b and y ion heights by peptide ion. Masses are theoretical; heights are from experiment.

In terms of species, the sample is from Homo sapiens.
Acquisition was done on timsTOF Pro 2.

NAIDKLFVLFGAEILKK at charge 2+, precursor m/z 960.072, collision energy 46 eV
299.171 <65.4%> = b(3), 388.292 <37.4%> = y(3),
414.198 <14.0%> = b(4), 501.376 <54.2%> = y(4),
630.419 <9.3%> = y(5), 655.377 <100.0%> = b(6),
701.456 <9.3%> = y(6), 758.477 <9.3%> = y(7),
901.514 <49.5%> = b(8), 905.545 <9.3%> = y(8),
1014.598 <21.5%> = b(9), 1018.630 <9.3%> = y(9),
1117.698 <27.1%> = y(10), 1161.667 <46.7%> = b(10),
1264.766 <11.2%> = y(11), 1289.725 <43.9%> = b(12),
1377.850 <67.3%> = y(12), 1418.768 <22.4%> = b(13),
1531.852 <40.2%> = b(14), 1620.972 <23.4%> = y(14)

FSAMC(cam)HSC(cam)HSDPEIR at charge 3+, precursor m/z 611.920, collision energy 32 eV
235.108 <89.4%> = b(2), 288.203 <31.8%> = y(2),
427.212 <100.0%> = y(7)++, 507.227 <74.1%> = y(8)++,
514.298 <91.7%> = y(4), 597.216 <61.2%> = b(5),
619.273 <57.7%> = y(10)++, 629.325 <11.8%> = y(5),
660.731 <58.8%> = b(11)++, 699.288 <55.3%> = y(11)++,
716.357 <49.4%> = y(6), 764.808 <30.6%> = y(12)++,
800.327 <68.2%> = y(13)++, 843.843 <50.6%> = y(14)++,
853.416 <48.2%> = y(7), 1013.447 <49.4%> = y(8),
1100.479 <12.9%> = y(9), 1237.538 <68.2%> = y(10)

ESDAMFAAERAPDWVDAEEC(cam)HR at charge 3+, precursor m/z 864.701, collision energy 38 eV
312.178 <14.1%> = y(2), 332.109 <53.5%> = b(3),
403.146 <97.2%> = b(4), 472.209 <69.0%> = y(3),
534.186 <39.4%> = b(5), 601.256 <43.7%> = y(9)++,
681.255 <35.2%> = b(6), 707.296 <32.4%> = y(11)++,
801.331 <45.1%> = y(6), 885.387 <47.9%> = y(14)++,
916.358 <14.1%> = y(7), 920.905 <38.0%> = y(15)++,
956.424 <28.2%> = y(16)++, 1015.426 <15.5%> = y(8),
1029.958 <42.3%> = y(17)++, 1095.478 <78.9%> = y(18)++,
1130.997 <100.0%> = y(19)++, 1201.505 <69.0%> = y(9),
1391.590 <14.1%> = b(13)